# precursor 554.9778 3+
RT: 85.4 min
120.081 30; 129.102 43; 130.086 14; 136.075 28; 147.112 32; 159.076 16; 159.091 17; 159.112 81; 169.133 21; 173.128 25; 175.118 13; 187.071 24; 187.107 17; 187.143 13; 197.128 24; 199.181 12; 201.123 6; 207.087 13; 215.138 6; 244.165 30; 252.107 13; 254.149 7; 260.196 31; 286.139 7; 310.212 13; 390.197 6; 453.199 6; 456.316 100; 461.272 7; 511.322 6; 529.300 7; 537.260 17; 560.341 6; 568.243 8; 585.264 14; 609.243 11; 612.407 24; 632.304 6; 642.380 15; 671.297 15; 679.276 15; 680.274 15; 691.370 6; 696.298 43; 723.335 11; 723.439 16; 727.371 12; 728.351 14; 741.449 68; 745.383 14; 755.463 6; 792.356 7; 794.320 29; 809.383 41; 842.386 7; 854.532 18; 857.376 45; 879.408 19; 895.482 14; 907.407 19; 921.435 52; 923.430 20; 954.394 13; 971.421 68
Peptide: KM(ox)YEQLIEGVPVLK
Est. probability: 99%
Mods: oxidation on M2
Elemental formula: C76H127N17O22S
Calculated monoisotopic mass: 1661.9062 Da
Intensity explained: 39%
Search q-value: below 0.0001
Order taken from the database: K1-E4, G9-V10, P11-V12
Peak identities: 129.102 (y1-18); 130.086 (y1-17); 136.075 (imm(Y)); 147.112 (y1); 254.149 (int(GVP)); 260.196 (y2); 286.139 (int(EGV)); 310.212 (int(PVL)); 456.316 (y4); 568.243 (b4); 612.407 (y6); 632.304 (b5-64); 679.276 (b5-17); 696.298 (b5); 723.439 (y7-18); 741.449 (y7); 745.383 (b6-64); 792.356 (b6-17); 809.383 (b6); 854.532 (y8)

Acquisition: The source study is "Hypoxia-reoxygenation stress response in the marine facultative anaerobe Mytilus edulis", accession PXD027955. Sample from Mytilus edulis. Sample details: material: digestive gland mitochondria; extract: phosphoprotein enrichment; treatment: normoxic control. Proteolytic enzyme: trypsin. The instrument in this experiment was Q Exactive.